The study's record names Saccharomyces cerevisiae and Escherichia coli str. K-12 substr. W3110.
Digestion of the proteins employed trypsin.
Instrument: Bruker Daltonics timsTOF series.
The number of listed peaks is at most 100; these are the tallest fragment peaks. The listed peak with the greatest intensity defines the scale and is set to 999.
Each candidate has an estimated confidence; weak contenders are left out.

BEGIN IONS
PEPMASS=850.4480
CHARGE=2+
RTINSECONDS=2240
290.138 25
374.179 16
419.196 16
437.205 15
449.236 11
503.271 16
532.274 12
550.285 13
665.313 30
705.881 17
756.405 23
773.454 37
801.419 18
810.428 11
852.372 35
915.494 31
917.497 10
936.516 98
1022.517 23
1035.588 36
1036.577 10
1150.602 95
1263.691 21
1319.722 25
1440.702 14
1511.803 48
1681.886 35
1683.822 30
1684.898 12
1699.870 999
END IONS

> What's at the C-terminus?
K = lysine.

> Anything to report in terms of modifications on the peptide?
No.

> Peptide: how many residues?
Its length is 14 residues.

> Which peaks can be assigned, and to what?
290.138,b3
419.196,b4-H2O
437.205,b4
449.236,internal STFL
532.274,b5-H2O
550.285,b5
665.313,b6
705.881,y11++
756.405,y12++
773.454,y6
936.516,y7
1022.517,b9-H2O
1035.588,y8
1150.602,y9
1263.691,y10
1440.702,b12
1511.803,y12

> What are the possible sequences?
TSTFLDVYIERDLK
Confidence in the match: almost certain
Also possible: -

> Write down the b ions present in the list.
b3, b4, b5, b6 and b12.

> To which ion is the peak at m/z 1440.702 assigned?
It is b12 at m/z 1440.702: the first 12 residues (TSTFLDVYIERD), charge 1+.

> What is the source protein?
Formate acetyltransferase 1 (pflB, P09373, Escherichia coli), residues 280 to 293.

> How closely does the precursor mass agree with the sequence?
Expected m/z 850.4487; deviation -0.8 ppm.